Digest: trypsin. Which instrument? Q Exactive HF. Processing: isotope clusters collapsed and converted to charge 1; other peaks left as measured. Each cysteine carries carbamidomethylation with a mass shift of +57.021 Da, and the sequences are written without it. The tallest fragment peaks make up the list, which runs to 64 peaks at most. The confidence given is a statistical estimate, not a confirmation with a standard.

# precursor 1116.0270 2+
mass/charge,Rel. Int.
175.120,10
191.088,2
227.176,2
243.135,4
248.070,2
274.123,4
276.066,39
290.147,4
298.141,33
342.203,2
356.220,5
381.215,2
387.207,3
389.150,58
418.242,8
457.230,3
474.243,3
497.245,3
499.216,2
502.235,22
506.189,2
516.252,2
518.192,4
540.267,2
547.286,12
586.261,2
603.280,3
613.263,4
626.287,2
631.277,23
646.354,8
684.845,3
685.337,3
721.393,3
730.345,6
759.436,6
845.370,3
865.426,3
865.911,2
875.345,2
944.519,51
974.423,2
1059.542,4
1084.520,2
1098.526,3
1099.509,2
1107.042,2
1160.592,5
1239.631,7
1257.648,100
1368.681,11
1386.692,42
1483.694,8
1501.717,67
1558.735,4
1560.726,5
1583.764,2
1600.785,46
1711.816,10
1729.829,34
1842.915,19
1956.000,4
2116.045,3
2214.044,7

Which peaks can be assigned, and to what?
175.120: y1
227.176: int LL
243.135: int LE
248.070: a2
274.123: int CL
276.066: b2
290.147: y2
342.203: int LEV
356.220: int LLE
387.207: int CLL
389.150: b3
418.242: y3
457.230: int LEVD
474.243: a4
499.216: int PTDGQ
502.235: b4
516.252: int CLLE
547.286: y4
603.280: a5
613.263: b5-18
631.277: b5
646.354: y5
684.845: y12-18^2+
685.337: y12-17^2+
730.345: b6
759.436: y6
845.370: b7
865.426: y15^2+
944.519: y8
974.423: b8
1059.542: y9
1160.592: y10
1239.631: y11-18
1257.648: y11
1368.681: y12-18
1386.692: y12
1483.694: y13-18
1501.717: y13
1583.764: y14-17
1600.785: y14
1711.816: y15-18
1729.829: y15
1842.915: y16
1956.000: y17
2116.045: y18

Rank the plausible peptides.
DCLLEVDEPTDGQLVEKDR (0.99)

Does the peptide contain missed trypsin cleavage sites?
1, on the C-terminal side of K17.